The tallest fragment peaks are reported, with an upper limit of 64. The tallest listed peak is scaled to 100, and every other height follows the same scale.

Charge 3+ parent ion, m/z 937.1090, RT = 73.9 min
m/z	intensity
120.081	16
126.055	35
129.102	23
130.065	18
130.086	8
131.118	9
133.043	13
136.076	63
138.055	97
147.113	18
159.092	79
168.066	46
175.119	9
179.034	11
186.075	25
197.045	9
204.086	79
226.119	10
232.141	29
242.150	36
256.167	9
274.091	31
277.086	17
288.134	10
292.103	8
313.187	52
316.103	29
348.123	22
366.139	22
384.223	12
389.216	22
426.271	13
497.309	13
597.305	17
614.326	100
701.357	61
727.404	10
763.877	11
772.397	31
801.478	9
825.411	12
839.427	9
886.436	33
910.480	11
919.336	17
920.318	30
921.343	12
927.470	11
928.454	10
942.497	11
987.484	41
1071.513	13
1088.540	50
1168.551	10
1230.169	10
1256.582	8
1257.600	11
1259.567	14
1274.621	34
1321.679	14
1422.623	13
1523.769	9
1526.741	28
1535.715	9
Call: LQALATEAEN[Deamidated]GC[Carbamidomethyl]YLWTTNASPQNQK 90%
Modified residues: deamidation on N10 and carbamidomethylation on C12 | Theoretical neutral mass: 2808.3025 Da | Explained intensity: 53% | Backbone bonds with an ion: 17 of 24 | Observed mass: 2808.305 Da | Residues the ladder does not order: L1-Q2, T6-E7, A8-E9, N10-C12, P21-Q22, N23-Q24
Annotation:
147.11,y1+
389.22,y3+
614.33,y5+
701.36,y6+
772.40,y7+
886.44,y8+
987.48,y9+
1088.54,y10+
1274.62,y11+
242.15,b2+
313.19,b3+
426.27,b4+
497.31,b5+
727.40,b7+
927.47,b9+
1259.57,b12+
1422.62,b13+
1535.72,b14+
129.10,y1-H2O+
130.09,y1-NH3+
597.31,y5-NH3+
1071.51,y10-NH3+
1257.60,y11-NH3+
226.12,internal PQ
256.17,internal ALA
288.13,internal WT
384.22,internal QALA
133.04,imm(C(cam))
136.08,imm(Y)
159.09,imm(W)

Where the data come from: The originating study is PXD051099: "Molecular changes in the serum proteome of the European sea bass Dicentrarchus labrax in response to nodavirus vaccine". Sample organism: Dicentrarchus labrax. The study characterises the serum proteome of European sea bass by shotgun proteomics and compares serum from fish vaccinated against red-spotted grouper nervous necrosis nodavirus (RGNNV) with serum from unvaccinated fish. Experimental condition: material: blood serum. For digestion, trypsin was used. Source instrument: Orbitrap Exploris 480.